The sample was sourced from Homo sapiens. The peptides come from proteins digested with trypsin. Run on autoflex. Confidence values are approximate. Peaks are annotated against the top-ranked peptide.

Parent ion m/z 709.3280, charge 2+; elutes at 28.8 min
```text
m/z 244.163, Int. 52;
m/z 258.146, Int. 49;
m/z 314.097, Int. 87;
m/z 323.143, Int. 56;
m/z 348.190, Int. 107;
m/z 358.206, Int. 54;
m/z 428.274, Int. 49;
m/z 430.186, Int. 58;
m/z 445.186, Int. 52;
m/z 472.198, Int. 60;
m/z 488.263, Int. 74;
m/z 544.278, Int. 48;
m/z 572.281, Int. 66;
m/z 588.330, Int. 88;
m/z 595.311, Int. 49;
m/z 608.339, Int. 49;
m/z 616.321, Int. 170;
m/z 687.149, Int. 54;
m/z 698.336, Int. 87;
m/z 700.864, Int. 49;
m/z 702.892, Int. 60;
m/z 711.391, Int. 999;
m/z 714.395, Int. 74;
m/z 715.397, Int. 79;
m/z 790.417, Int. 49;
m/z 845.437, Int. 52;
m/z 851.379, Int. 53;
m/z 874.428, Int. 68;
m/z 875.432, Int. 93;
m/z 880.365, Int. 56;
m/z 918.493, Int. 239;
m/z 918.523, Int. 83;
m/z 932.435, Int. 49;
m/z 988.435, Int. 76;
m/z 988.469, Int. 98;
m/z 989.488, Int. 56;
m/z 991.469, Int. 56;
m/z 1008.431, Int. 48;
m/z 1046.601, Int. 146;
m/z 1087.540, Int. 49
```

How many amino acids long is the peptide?
The peptide has 12 residues.

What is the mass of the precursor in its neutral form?
The value is 1416.641 Da, the product of (m/z − 1.00728) and 2.

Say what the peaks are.
244.163 [y2 +PK] | 358.206 [y3 +N] | 544.278 [y4 +W] | 714.395 [y6 +VA] | 874.428 [y7 +C[Carbamidomethyl]] | 988.469 [y8 +N] | 1087.540 [y9 +V] | 430.186 [b4] | 314.097 [b3-NH3]

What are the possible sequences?
SQDVNC[Carbamidomethyl]VAWNPK
Estimated probability: 99%
Close rivals: none in contention

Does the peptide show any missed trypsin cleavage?
No missed sites.

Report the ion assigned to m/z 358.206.
The peak at m/z 358.206 comes from y3, that is, the last 3 residues (NPK), charge 1+.